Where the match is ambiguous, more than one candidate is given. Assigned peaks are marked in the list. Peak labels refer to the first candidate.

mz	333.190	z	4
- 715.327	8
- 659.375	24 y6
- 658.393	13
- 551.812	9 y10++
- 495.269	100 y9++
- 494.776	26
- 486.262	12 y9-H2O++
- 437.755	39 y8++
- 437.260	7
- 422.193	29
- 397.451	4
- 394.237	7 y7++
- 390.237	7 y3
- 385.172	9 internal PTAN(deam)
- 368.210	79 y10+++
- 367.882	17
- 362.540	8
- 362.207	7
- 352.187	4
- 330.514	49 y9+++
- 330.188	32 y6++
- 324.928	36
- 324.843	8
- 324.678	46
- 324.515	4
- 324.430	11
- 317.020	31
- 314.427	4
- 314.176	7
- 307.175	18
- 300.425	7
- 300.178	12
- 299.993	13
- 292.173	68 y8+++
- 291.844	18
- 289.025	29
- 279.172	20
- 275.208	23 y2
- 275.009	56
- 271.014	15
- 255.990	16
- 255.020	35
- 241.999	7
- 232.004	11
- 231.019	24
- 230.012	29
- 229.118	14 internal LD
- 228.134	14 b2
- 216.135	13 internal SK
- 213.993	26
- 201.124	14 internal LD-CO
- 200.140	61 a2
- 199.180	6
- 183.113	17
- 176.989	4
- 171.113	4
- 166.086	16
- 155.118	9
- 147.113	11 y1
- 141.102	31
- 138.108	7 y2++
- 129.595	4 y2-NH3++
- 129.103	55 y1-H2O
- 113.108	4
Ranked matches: {"NILDSKPTAN(deam)KK": 0.99}
Molecular formula: C57H100N16O20
Calculated mass: 1328.7300 Da
Intensity explained: 48%
Cleavages seen: 8 of 11
Source protein: Coronin-1C (CORO1C, Q9ULV4)
Observed mass: 1328.731 Da

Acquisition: Sample: Homo sapiens. Protease for the digest: trypsin. Peptides were fragmented with HCD.